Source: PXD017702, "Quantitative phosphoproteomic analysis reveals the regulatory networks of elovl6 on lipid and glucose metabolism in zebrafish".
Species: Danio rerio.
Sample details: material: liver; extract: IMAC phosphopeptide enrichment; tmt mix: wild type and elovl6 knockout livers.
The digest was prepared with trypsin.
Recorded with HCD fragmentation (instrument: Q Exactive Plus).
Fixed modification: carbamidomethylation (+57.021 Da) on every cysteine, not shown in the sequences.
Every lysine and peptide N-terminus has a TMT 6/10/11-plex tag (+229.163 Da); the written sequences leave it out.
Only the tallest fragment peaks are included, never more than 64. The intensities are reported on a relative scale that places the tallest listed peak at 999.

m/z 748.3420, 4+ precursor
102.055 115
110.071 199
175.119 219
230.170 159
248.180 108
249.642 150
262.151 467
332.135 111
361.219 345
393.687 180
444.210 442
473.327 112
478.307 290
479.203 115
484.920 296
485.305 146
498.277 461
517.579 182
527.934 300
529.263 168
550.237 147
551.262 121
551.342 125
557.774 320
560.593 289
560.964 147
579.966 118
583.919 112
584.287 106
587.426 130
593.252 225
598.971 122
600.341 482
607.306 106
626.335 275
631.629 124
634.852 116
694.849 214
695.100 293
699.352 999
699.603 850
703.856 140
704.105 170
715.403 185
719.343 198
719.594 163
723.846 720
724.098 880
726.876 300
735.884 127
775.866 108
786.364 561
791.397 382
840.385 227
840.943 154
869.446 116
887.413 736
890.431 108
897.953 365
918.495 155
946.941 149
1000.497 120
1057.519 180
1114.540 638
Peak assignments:
175.119,y1+
262.151,y2+
361.219,y3+
498.277,y4+
249.642,y4++
626.335,y5+
786.364,y6+
393.687,y6++
887.413,y7+
444.210,y7++
1000.497,y8+
1057.519,y9+
529.263,y9++
1114.540,y10+
557.774,y10++
607.306,y11++
587.426,b1+
478.307,b4++
600.341,b6++
550.237,b9+++
593.252,b10+++
634.852,b7-H3PO4++
775.866,b9-H3PO4++
840.385,b10-H3PO4++
946.941,b13-H3PO4++
723.846,precursor-H3PO4++++
102.055,Imm-E
110.071,Imm-H
230.170,cleaved tag
724.098,precursor-H3PO4++++ isotope
ID: KPRDEDS(ph)S(ph)DEVGGLTCQHVSR, 0.99
Elemental formula: C110[13C]8H196N34[15N]2O48P2S; Theoretical neutral mass: 2989.3408 Da; Precursor error: -0.6 ppm; Backbone bonds with an ion: 15 of 20; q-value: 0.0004; From protein: Ubiquitin carboxyl-terminal hydrolase 45 (usp45, E9QG68); Protein positions: 23-43; Protein's organism: Danio rerio